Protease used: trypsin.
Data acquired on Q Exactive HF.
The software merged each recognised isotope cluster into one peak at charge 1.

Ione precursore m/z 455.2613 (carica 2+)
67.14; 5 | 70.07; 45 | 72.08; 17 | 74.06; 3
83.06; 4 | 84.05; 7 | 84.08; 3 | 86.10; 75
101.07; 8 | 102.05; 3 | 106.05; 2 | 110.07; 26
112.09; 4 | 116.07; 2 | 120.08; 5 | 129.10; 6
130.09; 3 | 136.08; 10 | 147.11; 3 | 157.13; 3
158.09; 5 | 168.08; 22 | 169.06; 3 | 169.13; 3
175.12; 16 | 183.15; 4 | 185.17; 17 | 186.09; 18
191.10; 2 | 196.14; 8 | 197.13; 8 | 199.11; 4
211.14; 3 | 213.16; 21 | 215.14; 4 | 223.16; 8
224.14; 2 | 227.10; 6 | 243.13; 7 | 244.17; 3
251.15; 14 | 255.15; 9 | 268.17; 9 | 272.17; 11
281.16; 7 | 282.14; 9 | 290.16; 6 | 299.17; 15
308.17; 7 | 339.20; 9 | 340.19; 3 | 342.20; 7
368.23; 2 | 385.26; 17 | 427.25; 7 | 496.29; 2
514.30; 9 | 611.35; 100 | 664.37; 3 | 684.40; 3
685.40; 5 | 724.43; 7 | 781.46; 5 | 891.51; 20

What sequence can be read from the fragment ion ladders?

The precursor sits at m/z 455.2613 with charge 2+, so the neutral mass is 908.508 Da.

Here is the y series, read from the C-terminus and starting from water plus a proton (19.018):
y1 175.12: +156.10 = R
y2 272.17: +97.05 = P
y3 385.26: +113.09 = L/I
y4 514.30: +129.04 = E
y5 611.35: +97.05 = P
y6 724.43: +113.08 = L/I
y7 781.46: +57.03 = G
Beyond the last y ion, up to the whole peptide (MH+): 128.06 = Q

b series read N-terminus first; origin at a proton (1.007):
b2 186.09: +185.08 = maybe A + N, or G + Q; order not shown
b3 299.17: +113.08 = L/I

Assigned peptide QGLPELPR, theoretical mass 908.508 Da. The ladders do not distinguish L from I.

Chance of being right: 0.99
Annotated peaks: 70.07 is imm(P), 84.05 is imm(E-H2O), 86.10 is imm(L/I), 101.07 is a1+, 102.05 is imm(E), 112.09 is imm(R-NH3), 158.09 is a2+, 168.08 is b2-H2O+, 169.06 is b2-NH3+, 175.12 is y1+, 183.15 is int(LP-CO), 186.09 is b2+, 199.11 is int(PE-CO), 211.14 is int(LP), 215.14 is int(EL-CO), 227.10 is int(PE), 243.13 is int(EL), 255.15 is y2-NH3+, 268.17 is int(GLP), 272.17 is y2+, 281.16 is b3-H2O+, 282.14 is b3-NH3+, 299.17 is b3+, 340.19 is int(LPE), 368.23 is y3-NH3+, 385.26 is y3+, 496.29 is y4-H2O+, 514.30 is y4+, 611.35 is y5+, 724.43 is y6+, 781.46 is y7+